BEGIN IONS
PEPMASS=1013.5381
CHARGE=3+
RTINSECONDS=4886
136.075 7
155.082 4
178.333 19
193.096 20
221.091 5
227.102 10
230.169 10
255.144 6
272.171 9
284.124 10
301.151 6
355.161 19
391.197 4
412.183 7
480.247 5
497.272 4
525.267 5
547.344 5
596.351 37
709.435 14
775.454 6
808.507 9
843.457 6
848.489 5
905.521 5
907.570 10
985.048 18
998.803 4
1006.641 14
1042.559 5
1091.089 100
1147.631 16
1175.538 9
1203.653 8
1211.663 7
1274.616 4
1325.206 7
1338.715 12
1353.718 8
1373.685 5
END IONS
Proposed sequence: GYLGPEQLPDC[Carbamidomethyl]LK[TMT6plex]GC[Carbamidomethyl]DVVVIPAGVPR - 0.99
Mods: carbamidomethylation on C11, a TMT 6/10/11-plex tag on K13 and carbamidomethylation on C15
Intensity explained: 78%
Species: Homo sapiens
Measured neutral mass: 3037.592 Da
Order not fixed by the main ion series: G1-Y2, L3-G4, P5-E6, C11-L12, G14-D16, P21-V24, P25-R26
Assignments:
136.08	imm. Y
155.08	GP internal
193.10	a(2)
221.09	b(2)
227.10	PE internal
230.17	cleaved tag
255.14	y(2)-17
272.17	y(2)
284.12	GPE internal
355.16	PEQ internal
391.20	b(4)
412.18	GPEQ internal
596.35	y(6)
709.44	y(7)
808.51	y(8)
843.46	PDC[Carbamidomethyl]LK[TMT6plex] internal
848.49	y(14)^2
907.57	y(9)
985.05	y(16)^2
1006.64	y(10)
1042.56	y(17)^2
1091.09	y(18)^2
1147.63	y(19)^2
1211.66	y(20)^2
1338.72	y(13)

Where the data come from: The sample derives from Homo sapiens. Conditions of this sample: material: cultured cells. The digesting enzyme was trypsin. For these measurements the instrument was Orbitrap Fusion Lumos and fragmentation was done by HCD.